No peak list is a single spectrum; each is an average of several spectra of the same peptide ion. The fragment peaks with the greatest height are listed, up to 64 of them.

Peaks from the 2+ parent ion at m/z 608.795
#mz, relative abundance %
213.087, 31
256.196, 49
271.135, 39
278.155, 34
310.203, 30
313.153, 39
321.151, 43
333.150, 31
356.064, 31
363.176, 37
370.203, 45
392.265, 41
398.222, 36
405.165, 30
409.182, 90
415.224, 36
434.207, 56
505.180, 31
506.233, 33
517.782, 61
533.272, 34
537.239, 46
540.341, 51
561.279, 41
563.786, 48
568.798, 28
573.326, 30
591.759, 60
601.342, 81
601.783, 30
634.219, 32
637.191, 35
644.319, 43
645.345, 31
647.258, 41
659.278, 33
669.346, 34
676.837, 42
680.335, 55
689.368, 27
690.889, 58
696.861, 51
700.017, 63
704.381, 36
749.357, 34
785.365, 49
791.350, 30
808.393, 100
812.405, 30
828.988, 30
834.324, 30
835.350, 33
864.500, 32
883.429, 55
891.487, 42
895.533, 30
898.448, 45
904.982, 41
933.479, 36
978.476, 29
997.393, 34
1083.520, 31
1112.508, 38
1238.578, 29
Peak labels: 808.393 y(7) | 409.182 b(3) | 680.335 y(6) | 537.239 b(4) | 533.272 y(5)
Best match: NFFQFTMPGK
Confidence: 90%
PTMs: none | Explained intensity: 12%

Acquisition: The sample derives from Zea mays. The method of fragmentation was CID.